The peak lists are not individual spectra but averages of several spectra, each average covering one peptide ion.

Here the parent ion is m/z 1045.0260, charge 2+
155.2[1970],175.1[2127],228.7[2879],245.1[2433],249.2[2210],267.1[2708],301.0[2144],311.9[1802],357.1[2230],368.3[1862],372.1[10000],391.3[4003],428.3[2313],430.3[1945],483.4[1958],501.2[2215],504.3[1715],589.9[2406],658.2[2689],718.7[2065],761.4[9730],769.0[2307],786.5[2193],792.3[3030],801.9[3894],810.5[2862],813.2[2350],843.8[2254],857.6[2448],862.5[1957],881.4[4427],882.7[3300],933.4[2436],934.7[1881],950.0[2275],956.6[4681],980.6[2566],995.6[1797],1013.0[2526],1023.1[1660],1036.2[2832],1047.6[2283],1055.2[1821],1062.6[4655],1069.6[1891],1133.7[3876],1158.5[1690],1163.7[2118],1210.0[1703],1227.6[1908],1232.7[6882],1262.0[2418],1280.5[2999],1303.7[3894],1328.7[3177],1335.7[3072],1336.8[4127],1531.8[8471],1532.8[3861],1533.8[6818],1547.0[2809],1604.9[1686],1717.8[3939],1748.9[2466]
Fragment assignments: 155.2: b2-H2O, 372.1: y4, 430.3: b4, 483.4: y5-H2O, 761.4: y7, 786.5: b7, 857.6: b8, 862.5: y8, 933.4: y9, 950.0: y18-H2O²⁺, 956.6: b9, 1036.2: parent-H2O²⁺, 1062.6: y10, 1133.7: y11, 1227.6: b12, 1232.7: y12, 1303.7: y13, 1328.7: b13, 1547.0: y15, 1717.8: b16
Leading candidate: TAQELDKAVAEATPYEPAGK (firm, 99%)
Modified residues: none
Molecular formula: C91H145N23O33
Bonds covered: 10 of 19
From protein: PTS system fructose-specific EIIB'BC component (fruA, P20966)
Protein positions: 192-211
Species: Escherichia coli
Residues whose order the peaks leave open: T1-E4, D6-K7, P14-E16, P17-K20

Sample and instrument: The sample was taken from Escherichia coli. Fragmentation was done with HCD. Fragment m/z values are accurate only to about 0.5.